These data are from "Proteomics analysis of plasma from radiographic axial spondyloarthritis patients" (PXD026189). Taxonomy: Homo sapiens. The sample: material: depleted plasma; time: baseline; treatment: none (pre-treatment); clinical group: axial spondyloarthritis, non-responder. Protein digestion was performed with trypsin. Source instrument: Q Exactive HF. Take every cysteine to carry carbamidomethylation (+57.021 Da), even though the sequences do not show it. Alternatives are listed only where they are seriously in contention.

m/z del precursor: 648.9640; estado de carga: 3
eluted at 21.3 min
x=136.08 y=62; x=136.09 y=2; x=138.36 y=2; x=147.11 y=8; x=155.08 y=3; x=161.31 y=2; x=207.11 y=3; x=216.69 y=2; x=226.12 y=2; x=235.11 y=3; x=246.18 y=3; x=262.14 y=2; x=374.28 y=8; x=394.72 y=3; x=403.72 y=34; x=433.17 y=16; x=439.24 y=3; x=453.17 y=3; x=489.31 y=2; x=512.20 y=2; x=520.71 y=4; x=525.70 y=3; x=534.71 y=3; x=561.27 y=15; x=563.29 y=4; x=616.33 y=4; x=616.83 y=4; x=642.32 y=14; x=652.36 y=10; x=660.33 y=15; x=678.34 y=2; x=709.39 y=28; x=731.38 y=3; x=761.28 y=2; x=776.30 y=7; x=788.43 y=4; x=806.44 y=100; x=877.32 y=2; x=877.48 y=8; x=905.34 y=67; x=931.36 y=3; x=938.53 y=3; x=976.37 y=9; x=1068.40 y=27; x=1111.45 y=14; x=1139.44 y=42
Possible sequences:
  GSCERDAQ(deam)YAPGYDKVK, probability 99%
Modifications: deamidation on Q8
Elemental formula: C82H125N23O30S
Calculated monoisotopic mass: 1943.8683 Da
Mass error: +0.9 ppm
Share of listed intensity explained: 84%
Neutral mass: 1943.870 Da
Fragment matches: immonium Y (136.08); y1 (147.11); internal PG (155.08); internal YA-CO (207.11); internal APG (226.12); internal YA (235.11); y2 (246.18); y3 (374.28); y7-H2O²⁺ (394.72); y7²⁺ (403.72); internal PGYD (433.17); y8²⁺ (439.24); b8²⁺ (453.17); b9-H2O²⁺ (525.70); b9²⁺ (534.71); internal PGYDK (561.27); y5 (652.36); y6 (709.39); b7 (776.30); y7-H2O (788.43); y7 (806.44); y8 (877.48); b8 (905.34); b9 (1068.40); a10 (1111.45); b10 (1139.44)